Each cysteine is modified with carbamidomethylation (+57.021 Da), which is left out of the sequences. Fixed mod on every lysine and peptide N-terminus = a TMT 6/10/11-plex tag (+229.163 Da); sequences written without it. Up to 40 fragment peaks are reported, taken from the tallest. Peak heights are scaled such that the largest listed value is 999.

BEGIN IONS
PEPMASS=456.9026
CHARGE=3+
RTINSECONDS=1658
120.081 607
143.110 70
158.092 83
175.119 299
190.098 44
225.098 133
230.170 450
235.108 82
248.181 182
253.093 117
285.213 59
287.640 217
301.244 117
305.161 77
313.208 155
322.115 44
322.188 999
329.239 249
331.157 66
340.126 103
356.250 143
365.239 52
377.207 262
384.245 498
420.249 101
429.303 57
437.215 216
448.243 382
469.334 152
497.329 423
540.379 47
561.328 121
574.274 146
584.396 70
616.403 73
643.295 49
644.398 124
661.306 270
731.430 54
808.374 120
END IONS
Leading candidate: M[Oxidation]ALFSHDFR
ID confidence: 99%
Alternatives: none
Modifications: oxidation on M1; Chemical formula: C59[13C]4H94N15[15N]O16S; Calculated monoisotopic mass: 1367.6859 Da; Mass error: +0.1 ppm; Share of listed intensity explained: 80%; Organism: Rattus norvegicus; Precursor neutral mass: 1367.686 Da
Fragment assignments: {"immonium F": 120.081, "y1-NH3": 158.092, "y1": 175.119, "internal-SH": 225.098, "cleaved tag": 230.170, "internal-FS": 235.108, "internal-HD": 253.093, "y4++": 287.640, "y2-NH3": 305.161, "internal-SHD-H2O": 322.115, "y2": 322.188, "y5++": 331.157, "internal-SHD": 340.126, "b1": 377.207, "b2-CH4SO": 384.245, "a2": 420.249, "y3": 437.215, "b2": 448.243, "b3-CH4SO": 497.329, "b3": 561.328, "y4": 574.274, "y5-H2O": 643.295, "b4-CH4SO": 644.398, "y5": 661.306, "b5-CH4SO": 731.430, "y6": 808.374}

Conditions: The analysed material came from Rattus norvegicus. Peptides were generated by digestion with trypsin. Fragmentation by HCD; spectra measured on Orbitrap Fusion.